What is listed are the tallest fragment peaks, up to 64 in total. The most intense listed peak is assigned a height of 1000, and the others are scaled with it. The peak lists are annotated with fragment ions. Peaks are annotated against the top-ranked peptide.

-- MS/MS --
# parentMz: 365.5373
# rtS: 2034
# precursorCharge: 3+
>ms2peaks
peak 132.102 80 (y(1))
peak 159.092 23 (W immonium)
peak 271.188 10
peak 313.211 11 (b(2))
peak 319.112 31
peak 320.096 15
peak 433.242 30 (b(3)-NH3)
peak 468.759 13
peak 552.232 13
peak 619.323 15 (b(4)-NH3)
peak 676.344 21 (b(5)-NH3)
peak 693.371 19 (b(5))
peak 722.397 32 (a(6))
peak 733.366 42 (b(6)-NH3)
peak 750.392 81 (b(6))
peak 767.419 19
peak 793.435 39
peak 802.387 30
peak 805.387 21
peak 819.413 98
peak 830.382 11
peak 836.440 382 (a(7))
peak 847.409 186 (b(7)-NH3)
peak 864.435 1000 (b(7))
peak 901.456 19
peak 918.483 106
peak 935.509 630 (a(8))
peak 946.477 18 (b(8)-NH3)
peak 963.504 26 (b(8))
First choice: RRHWGGNVL - 99%
Formula: C48H75N19O11
Explained intensity: 86%
Backbone bonds with an ion: 5 of 8
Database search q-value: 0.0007
Protein match: Large ribosomal subunit protein eL8 (RPL7A, P62424)
Protein's organism: Homo sapiens
Neutral mass: 1093.590 Da

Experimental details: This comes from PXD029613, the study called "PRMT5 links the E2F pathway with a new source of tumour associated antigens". Origin (species): Homo sapiens. Conditions of this sample: strain: HCT116; material: colon cancer cells. Measurement was carried out with no protease digestion. Mass spectrometer used: Orbitrap Fusion Lumos.